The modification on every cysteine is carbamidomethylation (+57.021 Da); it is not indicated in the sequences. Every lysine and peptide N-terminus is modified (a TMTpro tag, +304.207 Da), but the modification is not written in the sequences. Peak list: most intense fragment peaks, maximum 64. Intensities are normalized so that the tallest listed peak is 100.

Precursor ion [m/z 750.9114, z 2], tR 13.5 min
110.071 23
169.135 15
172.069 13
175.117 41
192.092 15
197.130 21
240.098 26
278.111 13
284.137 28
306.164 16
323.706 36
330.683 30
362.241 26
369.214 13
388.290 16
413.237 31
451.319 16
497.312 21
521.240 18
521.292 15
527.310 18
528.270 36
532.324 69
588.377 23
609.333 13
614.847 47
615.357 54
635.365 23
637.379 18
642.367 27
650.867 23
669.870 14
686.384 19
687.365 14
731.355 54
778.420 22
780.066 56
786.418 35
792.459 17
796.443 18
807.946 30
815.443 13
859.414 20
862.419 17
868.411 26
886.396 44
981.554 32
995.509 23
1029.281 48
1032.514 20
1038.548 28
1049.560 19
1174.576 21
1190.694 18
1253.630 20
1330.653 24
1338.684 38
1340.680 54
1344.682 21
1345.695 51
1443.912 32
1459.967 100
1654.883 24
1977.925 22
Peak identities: 175.12 -> y1, 306.16 -> y2, 532.32 -> y4, 686.38 -> b3, 815.44 -> y7, 1032.51 -> y9-NH3, 1049.56 -> y9
Proposed sequence: FSFPGELLMR 0.70
Measured neutral mass: 1499.808 Da

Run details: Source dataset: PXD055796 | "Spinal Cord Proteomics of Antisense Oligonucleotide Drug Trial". This one is from Homo sapiens. Recorded for this sample: run type: fraction series; material: spinal cord tissue; extract: high-pH reversed-phase peptide fraction; fraction: 28. The enzyme used for digestion was trypsin. Mass spectrometer Orbitrap Astral, fragmentation HCD.